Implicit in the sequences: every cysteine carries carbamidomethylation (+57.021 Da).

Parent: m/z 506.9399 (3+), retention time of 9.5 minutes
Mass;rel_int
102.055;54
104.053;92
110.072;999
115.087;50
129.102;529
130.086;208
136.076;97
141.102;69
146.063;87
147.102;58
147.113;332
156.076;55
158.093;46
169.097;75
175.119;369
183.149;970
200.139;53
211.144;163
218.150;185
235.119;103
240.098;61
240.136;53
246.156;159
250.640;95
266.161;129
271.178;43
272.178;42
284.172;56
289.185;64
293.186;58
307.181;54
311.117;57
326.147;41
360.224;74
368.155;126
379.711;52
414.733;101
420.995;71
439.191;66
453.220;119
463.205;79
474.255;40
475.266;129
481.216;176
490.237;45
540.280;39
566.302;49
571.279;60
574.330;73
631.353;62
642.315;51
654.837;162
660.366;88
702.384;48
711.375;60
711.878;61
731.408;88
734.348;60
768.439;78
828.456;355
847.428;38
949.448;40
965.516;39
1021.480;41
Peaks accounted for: immonium H at 110.07, y1-H2O at 129.10, y1-NH3 at 130.09, int. PA-CO at 141.10, y1 at 147.11, int. PA at 169.10, a2 at 183.15, y2-H2O at 200.14, b2 at 211.14, y2 at 218.15, int. HP at 235.12, y3-H2O at 271.18, y3 at 289.19, y4 at 360.22, y10(2+) at 414.73, y11-H2O(2+) at 474.26, y16(2+) at 654.84, y8 at 660.37, y17(2+) at 711.38, y17(2+) M+1 at 711.88, y9 at 731.41, y10 at 828.46, y11 at 965.52
Possible identities:
#1 PIGGGATHPAGSGVAAAK, firm, 99%
Cleavages seen: 10 of 17 | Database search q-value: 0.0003 | Neutral mass: 1517.798 Da

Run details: Biological source: Chlamydomonas reinhardtii. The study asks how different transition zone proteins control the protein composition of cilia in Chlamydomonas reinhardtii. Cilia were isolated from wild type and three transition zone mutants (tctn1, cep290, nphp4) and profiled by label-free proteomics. The sample: strain: 21gr (CC-1690, mt+); genotype: wild type; material: cilia. Digest: trypsin. MS instrument: Q Exactive HF | fragmentation: HCD.